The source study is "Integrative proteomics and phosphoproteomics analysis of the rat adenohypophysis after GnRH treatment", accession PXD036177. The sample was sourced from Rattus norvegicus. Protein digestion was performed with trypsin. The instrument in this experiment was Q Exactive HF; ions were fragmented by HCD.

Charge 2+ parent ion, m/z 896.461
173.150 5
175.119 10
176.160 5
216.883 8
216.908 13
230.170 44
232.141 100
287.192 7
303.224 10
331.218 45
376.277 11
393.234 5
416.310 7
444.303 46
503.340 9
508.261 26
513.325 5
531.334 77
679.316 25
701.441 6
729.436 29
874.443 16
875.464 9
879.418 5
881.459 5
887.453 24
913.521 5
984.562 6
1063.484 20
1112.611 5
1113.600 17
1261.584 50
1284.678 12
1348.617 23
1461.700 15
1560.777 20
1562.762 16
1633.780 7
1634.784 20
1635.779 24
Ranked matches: {"[TMT6plex]-TLSPTPSAEGFQDGR": "99%"}
Chemical formula: C74[13C]4H123N20[15N]O27; Monoisotopic mass: 1790.9002 Da; Cleavages seen: 9 of 14; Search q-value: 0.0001; From protein: Actin-binding LIM protein 1 (Ablim1, A0A8I5Y6A1); Position in protein: 500-514; Organism: Rattus norvegicus; Order not fixed by the main ion series: P4-T5, P6-S7, G10-D13
Fragment assignments: 232.14 = y2; 531.33 = b3; 1261.58 = y12; 444.30 = b2; 331.22 = b1; 230.17 = whole tag; 729.44 = b5; 679.32 = y6; 887.45 = parent-H2O 2+; 1348.62 = y13; 1560.78 = b13; 1063.48 = y10; 1113.60 = b9; 1461.70 = y14; 175.12 = y1; 303.22 = a1; 503.34 = a3; 416.31 = a2; 701.44 = a5; 984.56 = b8; 513.33 = b3-H2O; 913.52 = b7